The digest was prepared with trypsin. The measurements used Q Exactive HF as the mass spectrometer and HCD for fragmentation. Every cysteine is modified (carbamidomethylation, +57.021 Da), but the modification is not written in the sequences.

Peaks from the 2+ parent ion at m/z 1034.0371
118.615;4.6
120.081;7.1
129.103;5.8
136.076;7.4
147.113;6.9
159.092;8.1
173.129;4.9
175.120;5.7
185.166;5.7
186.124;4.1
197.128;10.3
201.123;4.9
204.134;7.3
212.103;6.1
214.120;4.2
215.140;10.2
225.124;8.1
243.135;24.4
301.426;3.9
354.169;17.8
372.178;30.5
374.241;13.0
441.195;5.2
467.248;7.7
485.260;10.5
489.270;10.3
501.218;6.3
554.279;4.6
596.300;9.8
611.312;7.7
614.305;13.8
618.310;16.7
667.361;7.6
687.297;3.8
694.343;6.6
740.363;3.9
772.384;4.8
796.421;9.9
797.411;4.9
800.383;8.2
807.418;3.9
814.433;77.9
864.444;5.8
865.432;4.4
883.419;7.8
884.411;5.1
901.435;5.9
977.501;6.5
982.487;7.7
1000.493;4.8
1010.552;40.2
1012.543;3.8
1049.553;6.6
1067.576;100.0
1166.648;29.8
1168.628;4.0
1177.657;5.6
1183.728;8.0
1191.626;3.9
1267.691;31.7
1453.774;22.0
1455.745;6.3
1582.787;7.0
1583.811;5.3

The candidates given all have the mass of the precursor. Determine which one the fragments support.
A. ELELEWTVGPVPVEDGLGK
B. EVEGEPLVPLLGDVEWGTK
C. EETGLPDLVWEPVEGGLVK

Option A, ELELEWTVGPVPVEDGLGK. Totals of matched b and y ions: 18 for A, 1 for B and 1 for C.

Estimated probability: 0.99
Fragment annotation:
mz,ion
129.103,y1-H2O
147.113,y1
159.092,imm. W
173.129,internal-TV-CO
186.124,y2-H2O
197.128,internal-PV
201.123,internal-TV
204.134,y2
215.140,a2
225.124,b2-H2O
243.135,b2
354.169,b3-H2O
372.178,b3
374.241,y4
467.248,b4-H2O
485.260,b4
489.270,y5
596.300,b5-H2O
614.305,b5
618.310,y6
796.421,y8-H2O
797.411,y8-NH3
800.383,b6
814.433,y8
883.419,b7-H2O
901.435,b7
982.487,b8-H2O
1000.493,b8
1010.552,y10
1067.576,y11
1166.648,y12
1267.691,y13
1453.774,y14